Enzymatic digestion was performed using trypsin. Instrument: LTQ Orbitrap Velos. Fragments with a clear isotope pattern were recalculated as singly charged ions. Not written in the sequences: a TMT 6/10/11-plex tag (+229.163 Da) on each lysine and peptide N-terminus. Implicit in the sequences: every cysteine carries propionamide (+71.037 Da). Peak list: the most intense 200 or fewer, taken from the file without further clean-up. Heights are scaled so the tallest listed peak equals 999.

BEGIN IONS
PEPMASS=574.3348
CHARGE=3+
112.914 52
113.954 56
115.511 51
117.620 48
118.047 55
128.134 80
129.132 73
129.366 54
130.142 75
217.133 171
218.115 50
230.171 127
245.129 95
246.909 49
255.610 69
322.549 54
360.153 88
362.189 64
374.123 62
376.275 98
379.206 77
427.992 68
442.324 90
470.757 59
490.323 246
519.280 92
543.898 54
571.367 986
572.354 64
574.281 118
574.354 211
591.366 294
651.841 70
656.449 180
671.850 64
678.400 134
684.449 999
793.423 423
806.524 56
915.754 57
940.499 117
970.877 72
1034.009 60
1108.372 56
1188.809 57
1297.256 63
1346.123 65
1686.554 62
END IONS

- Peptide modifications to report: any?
  Yes. The peptide carries the following: deamidation on N7.

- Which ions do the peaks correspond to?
  376.275  y1
490.323  y2
591.366  y3
678.400  y4
793.423  y5
940.499  y6
470.757  y6++
519.280  y7++
442.324  b2
571.367  b3
684.449  b4
217.133  internal-PF-CO
245.129  internal-PF
230.171  whole tag
128.134  reporter ion
129.132  reporter ion
130.142  reporter ion

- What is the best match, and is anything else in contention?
  * IVEIPFN(+0.98)STNK - 99%

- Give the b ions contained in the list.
  b2, b3 and b4.

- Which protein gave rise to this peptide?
  Sodium/potassium-transporting ATPase subunit alpha-1 (Atp1a1, Q8VDN2), residues 477 to 487.

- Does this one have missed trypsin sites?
  No missed sites.

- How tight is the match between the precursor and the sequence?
  The error is +0.7 ppm relative to the theoretical m/z of 574.3344.